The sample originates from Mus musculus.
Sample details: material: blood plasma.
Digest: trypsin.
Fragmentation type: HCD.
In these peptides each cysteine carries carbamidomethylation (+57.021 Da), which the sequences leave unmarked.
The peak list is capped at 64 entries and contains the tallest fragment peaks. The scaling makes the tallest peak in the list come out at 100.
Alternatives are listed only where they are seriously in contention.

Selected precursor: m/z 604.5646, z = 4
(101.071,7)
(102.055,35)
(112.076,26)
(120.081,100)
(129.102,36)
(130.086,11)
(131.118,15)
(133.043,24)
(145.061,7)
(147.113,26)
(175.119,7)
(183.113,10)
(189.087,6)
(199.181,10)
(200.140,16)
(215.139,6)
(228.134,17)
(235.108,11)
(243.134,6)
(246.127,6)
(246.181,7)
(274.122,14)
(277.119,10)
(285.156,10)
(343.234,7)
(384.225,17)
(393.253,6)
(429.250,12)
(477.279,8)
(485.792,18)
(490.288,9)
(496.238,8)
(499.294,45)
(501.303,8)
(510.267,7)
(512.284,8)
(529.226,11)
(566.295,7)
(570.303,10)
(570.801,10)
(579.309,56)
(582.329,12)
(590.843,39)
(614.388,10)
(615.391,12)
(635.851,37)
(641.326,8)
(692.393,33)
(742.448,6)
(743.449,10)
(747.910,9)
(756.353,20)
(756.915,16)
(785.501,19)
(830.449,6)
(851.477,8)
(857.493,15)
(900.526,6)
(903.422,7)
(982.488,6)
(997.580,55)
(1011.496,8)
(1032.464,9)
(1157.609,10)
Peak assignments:
147.113	y1 +K
246.181	y2 +V
343.234	y3 +P
785.501	y7
393.253	y7^2
900.526	y8 +D
997.580	y9 +P
499.294	y9^2
1157.609	y10 +C
579.309	y10^2
635.851	y11^2 +L
692.393	y12^2 +L
756.915	y13^2 +E
830.449	y14^2 +F
384.225	b3 +[+27.9949]-NLK
512.284	b4 +Q
641.326	b5 +E
756.353	b6 +D
903.422	b7 +F
1032.464	b8 +E
129.102	y1-H2O
130.086	y1-NH3
490.288	y9-H2O^2
570.303	y10-H2O^2
570.801	y10-NH3^2
747.910	y13-H2O^2
228.134	a2
215.139	internal EL-CO
243.134	internal EL
246.127	internal LC-CO
274.122	internal LC
277.119	internal FE
101.071	immonium Q
102.055	immonium E
120.081	immonium F
133.043	immonium C(cam)
Top hit: [+27.9949]-NLKQEDFELLCPDGTRKPVK, 70%; alternatively NLK[+27.9949]QEDFELLCPDGTRKPVK, 15%
Positional isomers that this scan does not fully resolve.
Measured neutral mass: 2414.229 Da